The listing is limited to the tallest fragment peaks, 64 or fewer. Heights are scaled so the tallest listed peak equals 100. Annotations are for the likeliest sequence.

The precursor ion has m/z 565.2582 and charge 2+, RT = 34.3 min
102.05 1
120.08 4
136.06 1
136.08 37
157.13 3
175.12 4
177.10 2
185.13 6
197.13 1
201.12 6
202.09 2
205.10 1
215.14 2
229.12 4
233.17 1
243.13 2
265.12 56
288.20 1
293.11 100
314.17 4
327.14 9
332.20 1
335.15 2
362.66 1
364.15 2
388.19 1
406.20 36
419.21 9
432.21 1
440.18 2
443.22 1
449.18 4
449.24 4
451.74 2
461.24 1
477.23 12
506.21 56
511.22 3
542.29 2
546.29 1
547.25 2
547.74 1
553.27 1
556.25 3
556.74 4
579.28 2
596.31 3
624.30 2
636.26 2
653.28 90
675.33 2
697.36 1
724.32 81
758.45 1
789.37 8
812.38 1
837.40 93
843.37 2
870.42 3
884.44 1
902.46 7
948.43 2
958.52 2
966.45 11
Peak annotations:
175.12,y1 +R
335.15,y2 +C[Carbamidomethyl]
506.21,y4 +GN
653.28,y5 +F
327.14,y5++
724.32,y6 +A
362.66,y6++
837.40,y7 +L
419.21,y7++
966.45,y8 +E
293.11,b2 +YE
406.20,b3 +L
477.23,b4 +A
624.30,b5 +F
636.26,y5-NH3
948.43,y8-H2O
388.19,b3-H2O
265.12,a2
449.24,a4
596.31,a5
556.25,precursor-H2O++
556.74,precursor-NH3++
157.13,int. LA-CO
177.10,int. FG-CO
185.13,int. LA
205.10,int. FG
215.14,int. EL-CO
243.13,int. EL
314.17,int. ELA
332.20,int. LAF
461.24,int. ELAF
102.05,immonium E
120.08,immonium F
136.08,immonium Y
Proposed peptide: YELAFGNC[Carbamidomethyl]R (99%)
PTMs: carbamidomethylation on C8
Elemental formula: C49H72N14O15S
Error: -0.3 ppm
Bonds covered: 7 of 8
Residues whose order the peaks leave open: G6-N7

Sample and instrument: The sample: run type: standard. Method used for fragmentation: HCD. These are synthetic peptides, not a digest.